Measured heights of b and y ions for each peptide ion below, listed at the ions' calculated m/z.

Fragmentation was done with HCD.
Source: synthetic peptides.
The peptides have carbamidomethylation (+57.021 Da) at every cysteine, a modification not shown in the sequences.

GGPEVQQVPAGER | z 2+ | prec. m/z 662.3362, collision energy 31
529.273   100 = y(5)
884.458   93 = y(8)
756.400   43 = y(7)
628.341   38 = y(6)
983.527   36 = y(9)
341.146   34 = b(4)
440.214   21 = b(5)
605.315   20 = y(11)++
212.103   20 = b(3)
175.119   15 = y(1)
1112.569   9 = y(10)
795.400   9 = b(8)
361.183   6 = y(3)
568.273   6 = b(6)
432.220   5 = y(4)
696.331   4 = b(7)
442.733   2 = y(8)++
892.452   1 = b(9)
304.162   1 = y(2)
115.050   1 = b(2)
633.826   1 = y(12)++
314.674   1 = y(6)++
1209.622   1 = y(11)
1149.553   1 = b(12)
963.489   1 = b(10)
1020.511   1 = b(11)

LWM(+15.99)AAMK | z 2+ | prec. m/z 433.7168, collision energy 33
147.113   100 = y(1)
567.263   92 = y(5)
753.342   54 = y(6)
420.228   42 = y(4)
300.171   34 = b(2)
377.175   29 = y(6)++
278.153   26 = y(2)
349.190   20 = y(3)

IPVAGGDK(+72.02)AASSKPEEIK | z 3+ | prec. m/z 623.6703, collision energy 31
147.113   100 = y(1)
780.399   62 = y(15)++
211.144   30 = b(2)
260.197   22 = y(2)
829.933   22 = y(16)++
744.881   19 = y(14)++
988.531   17 = y(9)
878.460   15 = y(17)++
917.494   9 = y(8)
1059.568   8 = y(10)
310.213   7 = b(3)
630.346   6 = y(11)++
459.251   6 = y(8)++
716.370   4 = y(13)++
381.250   4 = b(4)
1488.754   3 = y(14)
372.219   3 = y(6)++
494.769   3 = y(9)++
881.473   2 = b(9)
405.721   2 = b(8)++
627.838   2 = b(13)++
1259.684   2 = y(11)
743.430   1 = y(6)
441.240   1 = b(9)++
1559.791   1 = y(15)
518.282   1 = y(4)
810.436   1 = b(8)
530.288   1 = y(10)++

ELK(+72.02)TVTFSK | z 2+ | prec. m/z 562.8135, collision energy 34
147.113   100 = y(1)
291.168   45 = y(5)++
234.145   38 = y(2)
498.292   31 = y(8)++
544.298   26 = b(4)
682.377   23 = y(6)
381.213   18 = y(3)
482.261   16 = y(4)
243.134   14 = b(2)
581.329   11 = y(5)

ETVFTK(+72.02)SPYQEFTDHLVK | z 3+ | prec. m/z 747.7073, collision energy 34
1376.684   100 = y(11)
988.510   56 = y(8)
1463.717   48 = y(12)
231.098   43 = b(2)
859.467   42 = y(7)
688.846   40 = y(11)++
712.399   38 = y(6)
496.324   36 = y(4)
147.113   36 = y(1)
732.362   32 = y(12)++
1116.568   31 = y(9)
1279.632   25 = y(10)
330.166   15 = b(3)
611.351   14 = y(5)
359.265   13 = y(3)
246.181   9 = y(2)
865.430   6 = b(7)
832.420   6 = y(13)++

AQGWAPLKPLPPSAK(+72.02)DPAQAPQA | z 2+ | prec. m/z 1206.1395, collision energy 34
315.166   100 = y(3)
386.203   19 = y(4)
200.103   18 = b(2)
218.114   14 = y(2)
1062.609   6 = b(10)
682.352   6 = y(7)
257.124   6 = b(3)
443.204   4 = b(4)
514.241   4 = b(5)
724.378   3 = b(7)
1349.670   3 = y(13)

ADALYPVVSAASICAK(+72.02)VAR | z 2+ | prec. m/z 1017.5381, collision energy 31
258.108   100 = b(3)
175.119   72 = y(1)
371.193   68 = b(4)
534.256   25 = b(5)
1776.968   19 = y(16)
345.224   17 = y(3)
730.377   9 = b(7)
187.071   5 = b(2)
930.482   4 = b(18)++
559.803   3 = y(10)++
1047.562   2 = y(9)
987.515   2 = b(10)

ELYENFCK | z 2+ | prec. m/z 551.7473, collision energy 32
860.361   100 = y(6)
568.255   81 = y(4)
697.297   75 = y(5)
307.143   69 = y(2)
147.113   56 = y(1)
243.134   45 = b(2)
454.212   38 = y(3)
430.684   15 = y(6)++
973.445   5 = y(7)
406.197   4 = b(3)
487.226   3 = y(7)++
535.240   1 = b(4)
649.283   1 = b(5)
349.152   1 = y(5)++

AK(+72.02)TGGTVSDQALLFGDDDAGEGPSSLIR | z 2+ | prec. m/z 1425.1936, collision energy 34
1388.629   100 = y(14)
1535.697   87 = y(15)
986.527   83 = y(10)
729.425   76 = y(7)
1648.781   63 = y(16)
1216.580   43 = y(12)
175.119   40 = y(1)
1101.553   39 = y(11)
272.160   30 = b(2)
915.489   26 = y(9)
1761.865   25 = y(17)
672.404   22 = y(6)
373.208   19 = b(3)
488.319   18 = y(4)
1832.902   16 = y(18)
858.468   15 = y(8)
1331.607   12 = y(13)
401.287   11 = y(3)
288.203   10 = y(2)
1088.522   10 = b(11)
487.251   9 = b(5)
687.367   8 = b(7)
889.426   7 = b(9)
430.230   6 = b(4)

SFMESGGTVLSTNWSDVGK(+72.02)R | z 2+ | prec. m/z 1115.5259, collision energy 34
175.119   100 = y(1)
235.108   54 = b(2)
531.325   44 = y(4)
1221.586   42 = y(10)
1334.670   37 = y(11)
1134.554   31 = y(9)
432.257   28 = y(3)
1591.807   19 = y(14)
733.384   16 = y(6)
1433.738   14 = y(12)
1033.506   13 = y(8)
919.463   12 = y(7)
1197.546   12 = b(12)
646.352   9 = y(5)
1735.861   9 = y(16)
366.148   8 = b(3)
1534.786   6 = y(13)
495.191   6 = b(4)
375.235   4 = y(2)
1648.829   4 = y(15)

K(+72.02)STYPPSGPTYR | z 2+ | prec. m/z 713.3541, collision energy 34
874.442   100 = y(8)
389.198   30 = y(7)++
389.203   30 = b(3)
175.119   26 = y(1)
437.725   24 = y(8)++
777.389   19 = y(7)
288.155   18 = b(2)
1138.553   17 = y(10)
1037.505   13 = y(9)
1225.585   9 = y(11)
680.336   4 = y(6)
593.304   3 = y(5)
552.266   2 = b(4)
536.283   2 = y(4)

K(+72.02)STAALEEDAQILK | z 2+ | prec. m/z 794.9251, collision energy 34
945.489   100 = y(8)
1129.610   100 = y(10)
1058.573   95 = y(9)
389.203   89 = b(3)
288.155   87 = b(2)
147.113   58 = y(1)
572.377   58 = y(5)
1301.695   57 = y(12)
816.446   53 = y(7)
1200.647   46 = y(11)
260.197   44 = y(2)
1388.727   43 = y(13)
373.281   28 = y(3)
501.340   24 = y(4)
687.404   22 = y(6)
531.277   13 = b(5)
460.240   11 = b(4)